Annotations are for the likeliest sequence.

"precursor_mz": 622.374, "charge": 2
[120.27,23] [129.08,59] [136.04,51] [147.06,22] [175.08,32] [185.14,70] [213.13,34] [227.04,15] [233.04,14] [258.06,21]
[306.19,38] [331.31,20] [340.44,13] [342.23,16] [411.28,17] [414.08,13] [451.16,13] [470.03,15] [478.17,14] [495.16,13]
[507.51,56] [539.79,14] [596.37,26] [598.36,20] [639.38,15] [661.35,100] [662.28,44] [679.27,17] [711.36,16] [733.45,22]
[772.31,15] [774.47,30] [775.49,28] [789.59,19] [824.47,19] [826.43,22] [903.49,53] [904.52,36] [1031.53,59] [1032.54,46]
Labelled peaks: Imm-Y at 136.04; y1+ at 175.08; a2+ at 185.14; b2+ at 213.13; y5++ at 331.31; y3+ at 451.16; y5+ at 661.35; y5+ 13C at 662.28; y6+ at 774.47; y7+ at 903.49; y7+ 13C at 904.52; y8+ at 1031.53; y8+ 13C at 1032.54
Putative peptide: VLQELPLYLR
Est. probability: 99%
Modifications: none | Formula: C59H98N14O15 | Calculated mass: 1242.7336 Da | Bonds covered: 6 of 9 | Measured neutral mass: 1242.733 Da

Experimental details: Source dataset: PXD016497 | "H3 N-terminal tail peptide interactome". Organism(s): Xenopus laevis. Proteolytic enzyme: trypsin. The spectra come from Orbitrap Fusion, and fragmentation was by HCD. Fragments were measured at unit resolution, so match them within 0.5 m/z.